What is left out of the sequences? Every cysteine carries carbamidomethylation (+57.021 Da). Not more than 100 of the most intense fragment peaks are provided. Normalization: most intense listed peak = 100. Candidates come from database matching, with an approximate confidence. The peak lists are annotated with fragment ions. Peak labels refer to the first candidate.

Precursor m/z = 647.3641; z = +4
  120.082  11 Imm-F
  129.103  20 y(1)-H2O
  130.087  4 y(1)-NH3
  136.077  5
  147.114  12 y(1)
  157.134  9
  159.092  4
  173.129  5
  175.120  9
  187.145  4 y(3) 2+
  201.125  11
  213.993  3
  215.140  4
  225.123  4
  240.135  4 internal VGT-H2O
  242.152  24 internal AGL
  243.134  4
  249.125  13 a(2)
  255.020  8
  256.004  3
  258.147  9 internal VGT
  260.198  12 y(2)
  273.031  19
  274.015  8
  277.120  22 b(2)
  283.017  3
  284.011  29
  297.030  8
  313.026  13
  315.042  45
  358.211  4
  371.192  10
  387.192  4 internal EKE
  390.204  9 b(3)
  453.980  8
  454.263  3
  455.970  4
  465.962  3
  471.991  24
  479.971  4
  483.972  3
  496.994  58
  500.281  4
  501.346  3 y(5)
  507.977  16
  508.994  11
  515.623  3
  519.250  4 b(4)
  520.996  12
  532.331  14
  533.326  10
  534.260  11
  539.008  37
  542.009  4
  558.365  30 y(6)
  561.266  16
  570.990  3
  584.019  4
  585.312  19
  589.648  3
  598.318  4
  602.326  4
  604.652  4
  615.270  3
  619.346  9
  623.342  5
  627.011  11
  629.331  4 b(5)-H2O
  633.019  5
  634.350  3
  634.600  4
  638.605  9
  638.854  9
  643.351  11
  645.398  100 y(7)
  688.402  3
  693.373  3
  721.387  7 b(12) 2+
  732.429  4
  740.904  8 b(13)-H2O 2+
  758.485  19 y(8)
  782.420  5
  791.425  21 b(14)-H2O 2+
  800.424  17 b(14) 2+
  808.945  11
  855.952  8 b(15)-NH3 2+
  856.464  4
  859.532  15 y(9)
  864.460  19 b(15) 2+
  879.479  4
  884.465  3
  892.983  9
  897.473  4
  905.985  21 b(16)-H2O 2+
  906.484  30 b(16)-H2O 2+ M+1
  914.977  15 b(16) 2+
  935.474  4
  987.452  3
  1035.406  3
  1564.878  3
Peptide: EFLEKEELPRAVGTQTLSGAGLLK (confidence 0.99)
Modifications: none
Theoretical neutral mass: 2585.4065 Da
Matched intensity: 43%
Backbone bonds with an ion: 13 of 23
Source protein: Sorting nexin-1 (SNX1, Q13596)
Residues: 263-286
Species: Homo sapiens
Measured neutral mass: 2585.427 Da

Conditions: The sample analysed here came from Homo sapiens. For digestion, trypsin was used. These are HCD spectra.